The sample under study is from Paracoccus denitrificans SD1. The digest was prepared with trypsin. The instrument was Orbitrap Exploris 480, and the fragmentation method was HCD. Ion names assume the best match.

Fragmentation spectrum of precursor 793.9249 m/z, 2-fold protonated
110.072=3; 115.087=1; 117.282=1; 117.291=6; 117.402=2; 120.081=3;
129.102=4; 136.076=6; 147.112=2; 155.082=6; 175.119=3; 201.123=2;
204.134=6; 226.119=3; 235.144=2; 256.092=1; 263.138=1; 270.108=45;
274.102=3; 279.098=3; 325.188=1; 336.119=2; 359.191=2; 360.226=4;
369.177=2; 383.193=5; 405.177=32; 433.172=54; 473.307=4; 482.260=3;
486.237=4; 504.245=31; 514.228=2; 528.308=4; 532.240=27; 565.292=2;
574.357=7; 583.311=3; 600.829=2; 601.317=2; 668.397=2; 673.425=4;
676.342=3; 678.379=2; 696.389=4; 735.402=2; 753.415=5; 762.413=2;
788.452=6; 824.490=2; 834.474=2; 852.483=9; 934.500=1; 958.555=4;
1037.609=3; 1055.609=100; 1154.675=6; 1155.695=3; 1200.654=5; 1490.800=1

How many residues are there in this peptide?
16 residues in total.

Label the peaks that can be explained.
[(147.112, "y(1) +K"), (204.134, "y(2) +G"), (360.226, "y(4) +GV"), (473.307, "y(5) +L"), (574.357, "y(6) +T"), (673.425, "y(7) +V"), (788.452, "y(8) +D"), (958.555, "y(10) +GI"), (1055.609, "y(11) +P"), (528.308, "y(11)^2"), (1154.675, "y(12) +V"), (155.082, "b(2) +PG"), (270.108, "b(3) +D"), (433.172, "b(4) +Y"), (532.240, "b(5) +V"), (129.102, "y(1)-H2O"), (514.228, "b(5)-H2O"), (405.177, "a(4)"), (504.245, "a(5)"), (201.123, "internal-VT"), (235.144, "internal-YV-CO"), (263.138, "internal-YV"), (279.098, "internal-DY"), (336.119, "internal-GDY"), (383.193, "internal-PGID"), (482.260, "internal-PGIDV"), (583.311, "internal-PGIDVT"), (136.076, "imm. Y")]

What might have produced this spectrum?
PGDYVPGIDVTLGVGK
ID confidence: 0.99